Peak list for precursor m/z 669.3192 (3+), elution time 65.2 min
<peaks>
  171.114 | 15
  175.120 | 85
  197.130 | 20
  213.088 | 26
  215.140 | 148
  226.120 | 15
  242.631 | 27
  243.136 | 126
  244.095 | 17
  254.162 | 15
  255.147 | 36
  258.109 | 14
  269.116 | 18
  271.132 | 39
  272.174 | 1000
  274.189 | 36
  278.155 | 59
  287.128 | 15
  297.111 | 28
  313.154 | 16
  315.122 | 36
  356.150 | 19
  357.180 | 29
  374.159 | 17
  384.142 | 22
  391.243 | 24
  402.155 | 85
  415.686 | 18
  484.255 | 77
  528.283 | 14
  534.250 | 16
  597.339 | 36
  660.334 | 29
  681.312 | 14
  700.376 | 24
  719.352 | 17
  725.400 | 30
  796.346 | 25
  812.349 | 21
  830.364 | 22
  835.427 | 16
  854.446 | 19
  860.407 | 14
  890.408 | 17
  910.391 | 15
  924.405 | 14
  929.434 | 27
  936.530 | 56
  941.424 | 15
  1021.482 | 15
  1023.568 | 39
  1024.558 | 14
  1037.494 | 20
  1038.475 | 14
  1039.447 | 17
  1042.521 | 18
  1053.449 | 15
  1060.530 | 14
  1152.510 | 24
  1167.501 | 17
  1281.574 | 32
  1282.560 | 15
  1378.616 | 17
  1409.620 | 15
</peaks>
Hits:
#1 LENPQHGNFN(+0.98)EQLPDPR (medium, 70%)
#2 LENPQHGN(+0.98)FNEQLPDPR (very low, 25%)
Localization is not certain.
Measured neutral mass: 2004.936 Da
Labelled peaks, taking the likeliest candidate:
<peaks>
  171.114 | 15 (?)
  175.120 | 85 (y1)
  197.130 | 20 (?)
  213.088 | 26 (int. PD)
  215.140 | 148 (a2)
  226.120 | 15 (int. PQ)
  242.631 | 27 (y4(2+))
  243.136 | 126 (b2)
  244.095 | 17 (int. EN)
  254.162 | 15 (y2-H2O)
  255.147 | 36 (y2-NH3)
  258.109 | 14 (int. EQ)
  269.116 | 18 (?)
  271.132 | 39 (?)
  272.174 | 1000 (y2)
  274.189 | 36 (?)
  278.155 | 59 (?)
  287.128 | 15 (?)
  297.111 | 28 (?)
  313.154 | 16 (?)
  315.122 | 36 (?)
  356.150 | 19 (?)
  357.180 | 29 (b3)
  374.159 | 17 (?)
  384.142 | 22 (?)
  391.243 | 24 (?)
  402.155 | 85 (?)
  415.686 | 18 (?)
  484.255 | 77 (y4)
  528.283 | 14 (?)
  534.250 | 16 (int. PQHGN)
  597.339 | 36 (y5)
  660.334 | 29 (?)
  681.312 | 14 (int. PQHGNF)
  700.376 | 24 (?)
  719.352 | 17 (b6)
  725.400 | 30 (y6)
  796.346 | 25 (?)
  812.349 | 21 (?)
  830.364 | 22 (?)
  835.427 | 16 (?)
  854.446 | 19 (y7)
  860.407 | 14 (?)
  890.408 | 17 (?)
  910.391 | 15 (?)
  924.405 | 14 (?)
  929.434 | 27 (?)
  936.530 | 56 (?)
  941.424 | 15 (?)
  1021.482 | 15 (?)
  1023.568 | 39 (?)
  1024.558 | 14 (?)
  1037.494 | 20 (b9)
  1038.475 | 14 (?)
  1039.447 | 17 (?)
  1042.521 | 18 (?)
  1053.449 | 15 (?)
  1060.530 | 14 (?)
  1152.510 | 24 (b10)
  1167.501 | 17 (?)
  1281.574 | 32 (?)
  1282.560 | 15 (?)
  1378.616 | 17 (?)
  1409.620 | 15 (b12)
</peaks>

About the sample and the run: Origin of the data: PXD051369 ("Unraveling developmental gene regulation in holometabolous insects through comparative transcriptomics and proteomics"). The sample under study is from Bombyx mori. Sample details: material: whole animal; time: egg, freshly laid (white); stage: egg. Proteins were subjected to digestion with trypsin. Spectra from Orbitrap Exploris 480, fragmentation method HCD.